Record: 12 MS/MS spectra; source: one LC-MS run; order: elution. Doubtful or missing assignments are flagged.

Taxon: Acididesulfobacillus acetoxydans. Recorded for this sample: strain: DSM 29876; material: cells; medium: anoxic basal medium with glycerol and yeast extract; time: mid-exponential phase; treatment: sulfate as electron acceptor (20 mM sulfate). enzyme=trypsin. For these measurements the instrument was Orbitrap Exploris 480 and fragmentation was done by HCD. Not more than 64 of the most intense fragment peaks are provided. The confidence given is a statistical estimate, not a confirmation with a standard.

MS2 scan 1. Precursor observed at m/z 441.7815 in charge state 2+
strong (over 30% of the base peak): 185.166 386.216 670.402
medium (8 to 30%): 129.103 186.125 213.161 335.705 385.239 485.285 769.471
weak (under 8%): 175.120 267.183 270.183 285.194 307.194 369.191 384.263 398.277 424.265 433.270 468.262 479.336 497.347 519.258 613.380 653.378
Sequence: LVGKVPNR
ID confidence: 99%
Mass error: +4.3 ppm
Matched intensity: 94%
Protein match: Redox-active disulfide protein 2 (DEACI_1448, A0A8S0XX63)
Measured neutral mass: 881.548 Da
Peaks accounted for: 670.402 y6, 185.166 a2, 386.216 y3, 485.285 y4, 385.239 y7++, 335.705 y6++, 186.125 int. GK, 213.161 b2, 769.471 y7, 613.380 y5, 285.194 int. VGK, 497.347 b5, 369.191 y3-NH3, 175.120 y1, 653.378 y6-NH3, 307.194 y5++, 384.263 int. VGKV, 398.277 b4, 479.336 b5-H2O, 270.183 b3, 433.270 p-NH3++, 468.262 y4-NH3

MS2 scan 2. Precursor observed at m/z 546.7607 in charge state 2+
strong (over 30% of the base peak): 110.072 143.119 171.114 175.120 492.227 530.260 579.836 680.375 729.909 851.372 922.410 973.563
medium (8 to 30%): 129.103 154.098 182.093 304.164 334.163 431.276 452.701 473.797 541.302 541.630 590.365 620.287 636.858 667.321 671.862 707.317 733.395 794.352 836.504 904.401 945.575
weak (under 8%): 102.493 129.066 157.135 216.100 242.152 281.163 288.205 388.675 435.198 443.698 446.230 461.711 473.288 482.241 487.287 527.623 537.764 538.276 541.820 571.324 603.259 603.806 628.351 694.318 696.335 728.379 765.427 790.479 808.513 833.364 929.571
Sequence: GIAGSSQGMER
ID confidence: 99%
Mass error: +3.6 ppm
Matched intensity: 45%
Protein match: Uridylate kinase (pyrH, A0A8S0VY35)
Measured neutral mass: 1091.507 Da
Peaks accounted for: 143.119 a2, 922.410 y9, 851.372 y8, 171.114 b2, 175.120 y1, 492.227 y4, 707.317 y6, 794.352 y7, 304.164 y2, 620.287 y5, 904.401 y9-H2O, 452.701 y9-H2O++, 242.152 b3, 388.675 y7-H2O++, 129.066 int. AG, 281.163 b4-H2O, 216.100 int. SQ, 603.259 y5-NH3, 461.711 y9++, 833.364 y8-H2O
Looks chimeric with: ALLRPVGEHHPEER, charge 3, m/z 547.30; its peaks: 530.260 y4, 667.321 y5, 836.504 b8, 973.563 b9

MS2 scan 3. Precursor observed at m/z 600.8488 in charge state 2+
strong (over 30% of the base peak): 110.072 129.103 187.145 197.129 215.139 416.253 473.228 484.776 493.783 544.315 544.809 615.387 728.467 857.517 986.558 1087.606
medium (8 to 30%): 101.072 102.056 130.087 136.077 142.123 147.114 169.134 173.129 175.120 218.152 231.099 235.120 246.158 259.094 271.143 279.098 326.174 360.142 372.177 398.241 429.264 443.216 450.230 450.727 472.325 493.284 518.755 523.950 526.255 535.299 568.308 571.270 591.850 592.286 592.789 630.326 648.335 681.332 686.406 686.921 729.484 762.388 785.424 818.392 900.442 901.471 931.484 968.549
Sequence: LTEELAKPTAK
ID confidence: 99%
Mass error: +5.7 ppm
Matched intensity: 62%
Protein match: CobQ/CobB/MinD/ParA nucleotide binding domain protein (DEACI_4122, A0A8S0WAB2)
Measured neutral mass: 1199.683 Da
Peaks accounted for: 129.103 y1-H2O, 986.558 y9, 416.253 y4, 615.387 y6, 728.467 y7, 857.517 y8, 493.783 y9++, 187.145 a2, 215.139 b2, 197.129 b2-H2O, 473.228 b4, 1087.606 y10, 484.776 y9-H2O++, 147.114 y1, 231.099 int. TE, 326.174 b3-H2O, 360.142 int. TEE, 968.549 y9-H2O, 218.152 y2, 259.094 int. EE, 591.850 p-H2O++, 398.241 y4-H2O, 372.177 int. EEL, 429.264 y8++, 102.056 E immonium, 535.299 y10-H2O++, 443.216 int. EELA, 130.087 y1-NH3
Looks chimeric with: AAQLHYQGTGR, charge 2, m/z 601.31; its peaks: 175.120 y1, 271.143 b3, 681.332 y6, 818.392 y7, 931.484 y8

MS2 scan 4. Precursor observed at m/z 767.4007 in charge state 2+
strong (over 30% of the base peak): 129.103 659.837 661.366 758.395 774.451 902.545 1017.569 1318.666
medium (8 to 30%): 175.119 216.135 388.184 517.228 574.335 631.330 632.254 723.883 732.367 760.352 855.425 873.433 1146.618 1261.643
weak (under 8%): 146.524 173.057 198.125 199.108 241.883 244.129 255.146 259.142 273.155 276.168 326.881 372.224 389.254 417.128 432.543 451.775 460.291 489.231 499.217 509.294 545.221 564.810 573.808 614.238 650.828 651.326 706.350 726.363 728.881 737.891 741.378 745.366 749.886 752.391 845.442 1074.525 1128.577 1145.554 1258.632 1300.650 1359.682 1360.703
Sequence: SKGDEDKLSNALTR
ID confidence: 99%
Mass error: +4.8 ppm
Matched intensity: 87%
Protein match: Elongation factor G (DEACI_2069, A0A8S0VWZ4)
Measured neutral mass: 1532.787 Da
Peaks accounted for: 659.837 y12++, 758.395 p-H2O++, 774.451 y7, 661.366 y6, 1318.666 y12, 902.545 y8, 1017.569 y9, 632.254 b6, 1146.618 y10, 723.883 y13++, 760.352 b7, 388.184 b4, 216.135 b2, 873.433 b8, 631.330 y11++, 574.335 y5, 175.119 y1, 855.425 b8-H2O, 517.228 b5, 1261.643 y11, 276.168 y2, 198.125 b2-H2O, 1258.632 b12, 460.291 y4, 389.254 y3, 651.326 y12-NH3++, 564.810 y10-H2O++, 1359.682 b13, 650.828 y12-H2O++, 1300.650 y12-H2O, 573.808 y10++, 499.217 b5-H2O, 451.775 y8++, 1145.554 b11, 509.294 y9++, 255.146 b3-H2O, 417.128 int. GDED, 845.442 a8, 259.142 y2-NH3, 489.231 a5, 244.129 int. DK, 273.155 b3, 199.108 b2-NH3, 614.238 b6-H2O, 173.057 int. GD, 372.224 y3-NH3

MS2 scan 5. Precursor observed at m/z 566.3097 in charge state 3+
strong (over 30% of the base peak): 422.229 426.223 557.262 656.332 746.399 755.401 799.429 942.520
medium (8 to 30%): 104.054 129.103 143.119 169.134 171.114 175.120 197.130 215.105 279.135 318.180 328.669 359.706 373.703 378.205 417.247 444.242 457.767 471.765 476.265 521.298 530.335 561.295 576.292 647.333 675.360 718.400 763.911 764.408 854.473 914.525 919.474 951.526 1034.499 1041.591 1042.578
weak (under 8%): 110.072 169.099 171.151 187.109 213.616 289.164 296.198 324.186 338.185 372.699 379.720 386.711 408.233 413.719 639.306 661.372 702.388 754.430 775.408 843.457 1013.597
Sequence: VAGRYQAPVVVMHNR
ID confidence: 99%
Mass error: +4.8 ppm
Matched intensity: 78%
Protein match: Dihydropteroate synthase (DEACI_0549, A0A8S0Y1S9)
Measured neutral mass: 1695.907 Da
Peaks accounted for: 656.332 y5, 746.399 b7, 755.401 y6, 557.262 y4, 942.520 b9, 422.229 b8++, 426.223 y3, 799.429 y14++, 951.526 y8, 1041.591 b10, 718.400 a7, 854.473 y7, 675.360 b6, 169.134 int. PV-CO, 764.408 y13++ isotope, 175.120 y1, 914.525 a9, 763.911 y13++, 476.265 y8++, 373.703 b7++, 197.130 int. PV, 471.765 b9++, 328.669 y5++, 143.119 a2, 279.135 y4++, 378.205 y6++, 104.054 M immonium, 521.298 b10++, 171.114 b2, 169.099 int. AP, 110.072 H immonium, 338.185 b6++, 843.457 b8, 289.164 y2, 213.616 y3++, 413.719 b8-NH3++, 1013.597 a10, 296.198 int. PVV, 639.306 y5-NH3
Looks chimeric with: VDGSNMIVNGK, charge 2, m/z 567.29; its peaks: 215.105 b2, 318.180 y3, 417.247 y4, 530.335 y5, 661.372 y6, 919.474 y9, 1034.499 y10

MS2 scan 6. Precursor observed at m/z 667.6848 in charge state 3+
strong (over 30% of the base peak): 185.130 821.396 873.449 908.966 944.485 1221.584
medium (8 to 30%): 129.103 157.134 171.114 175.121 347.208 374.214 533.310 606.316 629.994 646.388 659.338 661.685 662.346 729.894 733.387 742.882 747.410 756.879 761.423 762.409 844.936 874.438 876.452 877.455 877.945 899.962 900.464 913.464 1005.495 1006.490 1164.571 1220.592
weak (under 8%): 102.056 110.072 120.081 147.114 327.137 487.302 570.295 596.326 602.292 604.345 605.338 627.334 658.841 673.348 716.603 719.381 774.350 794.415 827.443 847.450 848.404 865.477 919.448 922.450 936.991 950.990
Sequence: LAAGTEIRQAAADEAEKTR
ID confidence: 99%
Mass error: +1.9 ppm
Matched intensity: 47%
Protein match: Small acid-soluble spore protein, alpha/beta-type, conserved site (DEACI_0550, A0A8S0W237)
Measured neutral mass: 2000.033 Da
Peaks accounted for: 908.966 y17++, 873.449 y16++, 944.485 y18++, 185.130 b2, 157.134 a2, 533.310 y4, 729.894 y13++, 606.316 y17+++, 175.121 y1, 900.464 y17-H2O++ isotope, 733.387 y6, 661.685 p-H2O+++, 844.936 y15++, 899.962 y17-H2O++, 629.994 y18+++, 604.345 y5, 794.415 y14++, 919.448 y8, 102.056 E immonium, 673.348 y12++
Looks chimeric with: IGGTEDDISVTAR, charge 2, m/z 667.34; its peaks: 171.114 b2, 347.208 y3, 646.388 y6, 761.423 y7, 876.452 y8, 1005.495 y9

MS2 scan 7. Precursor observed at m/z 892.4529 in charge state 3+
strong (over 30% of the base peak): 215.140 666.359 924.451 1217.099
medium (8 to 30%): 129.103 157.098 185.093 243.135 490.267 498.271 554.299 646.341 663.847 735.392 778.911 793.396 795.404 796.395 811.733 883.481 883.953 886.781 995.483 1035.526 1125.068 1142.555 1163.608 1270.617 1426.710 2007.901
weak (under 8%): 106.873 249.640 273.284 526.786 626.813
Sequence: EIPSPEGSKQPVGVQFAEEPAPPER
ID confidence: 90%
Mass error: +4.9 ppm
Matched intensity: 73%
Protein match: Anthranilate synthase (DEACI_2586, A0A8S0XC57)
Measured neutral mass: 2674.337 Da
Peaks accounted for: 666.359 y6, 1217.099 y23++, 215.140 a2, 924.451 y8, 995.483 y9, 129.103 int. VG-CO, 795.404 y7, 1125.068 y21++, 1142.555 y10, 185.093 int. PS, 1270.617 y11, 498.271 y4, 1426.710 y13, 1035.526 b10-H2O, 157.098 int. VG, 243.135 b2, 886.781 p-NH3+++, 249.640 y4++, 626.813 y11-H2O++

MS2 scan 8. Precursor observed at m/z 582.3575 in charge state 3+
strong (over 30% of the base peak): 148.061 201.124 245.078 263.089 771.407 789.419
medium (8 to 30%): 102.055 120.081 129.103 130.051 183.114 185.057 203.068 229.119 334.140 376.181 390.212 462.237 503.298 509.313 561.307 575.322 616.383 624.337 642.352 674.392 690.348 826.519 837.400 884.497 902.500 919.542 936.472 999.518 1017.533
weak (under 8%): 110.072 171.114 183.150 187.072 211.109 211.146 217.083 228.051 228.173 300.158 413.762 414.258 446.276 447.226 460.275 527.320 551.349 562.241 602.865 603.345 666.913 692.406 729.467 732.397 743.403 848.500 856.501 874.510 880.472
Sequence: LGELKALGHPILLGASR
ID confidence: 90%
Mass error: +8.4 ppm
Matched intensity: 15%
Protein match: Dihydropteroate synthase (DEACI_0549, A0A8S0Y1S9)
Measured neutral mass: 1744.051 Da
Peaks accounted for: 102.055 E immonium, 616.383 y6, 826.519 y8, 919.542 b9, 503.298 y5, 390.212 y4, 666.913 y13++, 602.865 y12++, 413.762 y8++, 300.158 b3, 460.275 b9++, 729.467 y7, 110.072 H immonium, 171.114 b2

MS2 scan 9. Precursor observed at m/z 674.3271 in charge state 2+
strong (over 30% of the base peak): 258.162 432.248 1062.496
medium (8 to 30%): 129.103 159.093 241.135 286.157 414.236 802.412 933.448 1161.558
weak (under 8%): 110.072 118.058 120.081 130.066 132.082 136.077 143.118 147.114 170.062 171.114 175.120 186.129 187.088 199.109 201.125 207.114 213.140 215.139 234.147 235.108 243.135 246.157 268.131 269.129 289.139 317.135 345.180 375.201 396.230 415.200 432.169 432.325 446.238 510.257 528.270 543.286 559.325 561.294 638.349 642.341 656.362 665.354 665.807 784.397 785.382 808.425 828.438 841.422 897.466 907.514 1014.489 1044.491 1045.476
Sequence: WVEMENLAEAR
ID confidence: 99%
Mass error: +8.0 ppm
Matched intensity: 44%
Protein match: Dihydropteroate synthase (DEACI_0549, A0A8S0Y1S9)
Measured neutral mass: 1346.640 Da
Peaks accounted for: 1062.496 y9, 258.162 a2, 933.448 y8, 159.093 W immonium, 802.412 y7, 1161.558 y10, 286.157 b2, 665.807 p-NH3++, 175.120 y1, 246.157 y2, 415.200 b3, 446.238 y4, 1044.491 y9-H2O, 559.325 y5, 375.201 y3, 1045.476 y9-NH3, 784.397 y7-H2O, 785.382 y7-NH3

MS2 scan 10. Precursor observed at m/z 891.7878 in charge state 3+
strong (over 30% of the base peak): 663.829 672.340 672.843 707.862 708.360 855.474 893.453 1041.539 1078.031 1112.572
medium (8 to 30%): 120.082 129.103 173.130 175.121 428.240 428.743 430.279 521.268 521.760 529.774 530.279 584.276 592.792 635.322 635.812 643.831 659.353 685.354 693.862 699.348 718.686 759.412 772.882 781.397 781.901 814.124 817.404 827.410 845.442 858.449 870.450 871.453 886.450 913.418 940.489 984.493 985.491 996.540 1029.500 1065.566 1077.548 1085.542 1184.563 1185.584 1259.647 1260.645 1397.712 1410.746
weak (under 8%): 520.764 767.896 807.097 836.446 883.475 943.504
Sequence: QGATHLHVVDLDGAFAGEPVNDAAIR
ID confidence: 90%
Mass error: +4.1 ppm
Matched intensity: 56%
Protein match: 1-(5-phosphoribosyl)-5-[(5-phosphoribosylamino)methylideneamino] imidazole-4-carboxamide isomerase (hisA, A0A8S0XCF9)
Measured neutral mass: 2672.342 Da
Peaks accounted for: 855.474 y8, 1041.539 y10, 708.360 b14++ isotope, 707.862 b14++, 663.829 b13-NH3++, 672.843 b13++ isotope, 1112.572 y11, 672.340 b13++, 699.348 b14-NH3++, 521.268 y10++, 1260.645 y12 isotope, 120.082 F immonium, 1184.563 b24-H2O++, 635.322 b12-NH3++, 1259.647 y12, 428.240 y8++, 659.353 y6, 685.354 y14-H2O++, 530.279 b10++ isotope, 529.774 b10++, 781.397 b15++, 430.279 y4, 175.121 y1, 643.831 b12++, 772.882 b15-NH3++, 827.410 b8-NH3, 943.504 b9, 520.764 b10-H2O++

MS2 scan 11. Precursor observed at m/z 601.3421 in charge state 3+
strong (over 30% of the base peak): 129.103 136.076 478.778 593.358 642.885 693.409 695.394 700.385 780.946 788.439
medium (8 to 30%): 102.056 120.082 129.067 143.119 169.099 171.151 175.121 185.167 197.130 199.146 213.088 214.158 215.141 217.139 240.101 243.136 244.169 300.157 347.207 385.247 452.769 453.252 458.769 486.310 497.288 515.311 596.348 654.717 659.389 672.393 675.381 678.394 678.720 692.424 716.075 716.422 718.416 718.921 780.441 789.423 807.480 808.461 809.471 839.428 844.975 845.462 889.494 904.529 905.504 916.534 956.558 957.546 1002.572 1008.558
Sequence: MRIEGIPTPYLDRLK
ID confidence: 60%
Measured neutral mass: 1801.004 Da
Peaks accounted for: 129.103 y1-H2O, 136.076 Y immonium, 700.385 b6, 904.529 y7, 102.056 E immonium, 452.769 y7++, 807.480 y6

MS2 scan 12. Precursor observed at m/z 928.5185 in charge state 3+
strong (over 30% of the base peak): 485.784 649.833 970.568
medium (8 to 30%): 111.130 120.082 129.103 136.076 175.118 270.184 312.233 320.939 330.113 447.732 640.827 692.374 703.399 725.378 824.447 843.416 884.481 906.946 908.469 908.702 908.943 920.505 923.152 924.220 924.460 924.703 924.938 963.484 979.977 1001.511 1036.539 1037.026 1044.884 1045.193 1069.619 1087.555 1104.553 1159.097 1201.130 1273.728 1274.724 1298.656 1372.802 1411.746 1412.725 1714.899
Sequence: LTIDRGVEGWNGIVGFVPAVTEQVVK
ID confidence: 90%
Mass error: +11.5 ppm
Matched intensity: 44%
Protein match: Cytochrome-c3 hydrogenase, gamma subunit (DEACI_4123, A0A8S0X7G8)
Measured neutral mass: 2782.534 Da
Peaks accounted for: 970.568 y9, 649.833 b12++, 485.784 y9++, 1298.656 b12, 1274.724 y12 isotope, 129.103 y1-H2O, 1273.728 y12, 1411.746 b13, 1069.619 y10, 270.184 int. GIV, 120.082 F immonium, 1372.802 y13, 703.399 y6, 884.481 b8, 1714.899 b16, 640.827 b12-H2O++